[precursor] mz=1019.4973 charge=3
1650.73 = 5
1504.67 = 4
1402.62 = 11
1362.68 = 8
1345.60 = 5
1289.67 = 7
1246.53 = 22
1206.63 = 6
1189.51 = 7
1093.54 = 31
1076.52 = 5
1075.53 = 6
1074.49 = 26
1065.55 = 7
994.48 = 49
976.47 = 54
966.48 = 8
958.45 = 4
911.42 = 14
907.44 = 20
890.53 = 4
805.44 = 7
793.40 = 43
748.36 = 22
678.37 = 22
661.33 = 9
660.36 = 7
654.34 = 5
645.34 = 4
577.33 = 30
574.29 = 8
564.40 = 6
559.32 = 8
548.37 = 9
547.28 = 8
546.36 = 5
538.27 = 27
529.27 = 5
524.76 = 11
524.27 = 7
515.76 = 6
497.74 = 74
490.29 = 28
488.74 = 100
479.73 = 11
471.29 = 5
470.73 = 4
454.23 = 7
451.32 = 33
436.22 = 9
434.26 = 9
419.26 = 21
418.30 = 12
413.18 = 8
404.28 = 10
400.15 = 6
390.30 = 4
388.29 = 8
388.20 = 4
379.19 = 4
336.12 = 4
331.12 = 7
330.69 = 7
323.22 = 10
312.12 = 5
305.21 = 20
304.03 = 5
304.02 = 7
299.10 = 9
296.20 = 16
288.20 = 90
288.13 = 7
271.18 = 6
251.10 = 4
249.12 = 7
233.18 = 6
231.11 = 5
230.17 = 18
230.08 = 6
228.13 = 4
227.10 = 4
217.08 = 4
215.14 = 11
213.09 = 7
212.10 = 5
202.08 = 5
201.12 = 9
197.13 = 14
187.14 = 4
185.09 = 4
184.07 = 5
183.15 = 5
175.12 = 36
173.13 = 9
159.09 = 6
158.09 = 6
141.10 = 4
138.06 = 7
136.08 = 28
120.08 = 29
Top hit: (+304.21)-NASTDNSVITVFTGVGDYYSSGNDLR (0.99)
Formula: C125[13C]7H203N33[15N]2O48 | Precursor mass error: +0.2 ppm | Explained intensity: 58% | Backbone bonds with an ion: 21 of 25 | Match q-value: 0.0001 | Neutral mass: 3055.470 Da
Fragment assignments:
120.08: Imm-F
136.08: Imm-Y
158.09: y1-17
173.13: TV-28 internal
175.12: y1
184.07: NS-18 internal
187.14: IT-28 internal
197.13: IT-18 internal
201.12: TV internal
202.08: NS internal
215.14: IT internal
217.08: TD internal
230.08: DN internal
231.11: FT-18 internal
249.12: FT internal
251.10: YS internal
271.18: y2-17
288.20: y2
305.21: cleaved tag
331.12: TDN internal
336.12: GDY internal
419.26: b1
490.29: b2
559.32: b3-18
574.29: y5
577.33: b3
660.36: b4-18
661.33: y6
678.37: b4
748.36: y7
793.40: b5
907.44: b6
911.42: y8
966.48: a7
976.47: b7-18
994.48: b7
1065.55: a8
1074.49: y9
1076.52: b8-17
1093.54: b8
1189.51: y10
1206.63: b9
1246.53: y11
1289.67: b10-18
1345.60: y12
1402.62: y13
1650.73: y15

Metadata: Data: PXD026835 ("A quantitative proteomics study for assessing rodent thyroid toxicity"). Sample origin: Rattus norvegicus. The sample: strain: Wistar (RjHan:WI), male; material: liver; fraction: 2. Protease for the digest: trypsin. Mass spectrometer Q Exactive HF, fragmentation HCD.